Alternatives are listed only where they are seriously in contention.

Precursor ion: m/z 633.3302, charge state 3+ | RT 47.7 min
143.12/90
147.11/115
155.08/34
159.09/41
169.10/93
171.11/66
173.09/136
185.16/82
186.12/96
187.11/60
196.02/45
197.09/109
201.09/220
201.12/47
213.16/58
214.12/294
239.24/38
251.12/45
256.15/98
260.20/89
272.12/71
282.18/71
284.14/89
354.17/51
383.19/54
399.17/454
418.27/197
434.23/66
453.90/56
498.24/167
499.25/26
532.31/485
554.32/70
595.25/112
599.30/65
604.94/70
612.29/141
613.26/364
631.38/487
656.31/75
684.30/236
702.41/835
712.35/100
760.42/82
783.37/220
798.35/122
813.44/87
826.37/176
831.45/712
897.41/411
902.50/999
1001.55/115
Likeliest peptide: VNPWDVDAVAEAVNSALK
Estimated confidence: 99%
Modified residues: none
Formula: C84H132N22O28
Calculated monoisotopic mass: 1896.9581 Da
Error: +5.6 ppm
Matched intensity: 81%
Precursor neutral mass: 1896.969 Da
Order not fixed by the main ion series: V1-N2, P3-D5, V6-D7, S15-A16
Interpreted peaks:
ion	m/z
int AV-CO	143.12
y(1)	147.11
imm W	159.09
int AV	171.11
int AE-CO	173.09
a(2)	186.12
b(2)-NH3	197.09
int AE	201.09
y(4)-NH3^2	201.12
b(2)	214.12
int PW-CO	256.15
y(2)	260.20
int AEA	272.12
int PW	284.14
int PWD	399.17
y(4)	418.27
y(5)	532.31
b(5)-NH3	595.25
b(5)	612.29
int PWDVD	613.26
y(6)	631.38
int PWDVDA	684.30
y(7)	702.41
y(8)-H2O	813.44
b(7)	826.37
y(8)	831.45
b(8)	897.41
y(9)	902.50
y(10)	1001.55

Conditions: Species: Arabidopsis thaliana. The sample was digested using trypsin.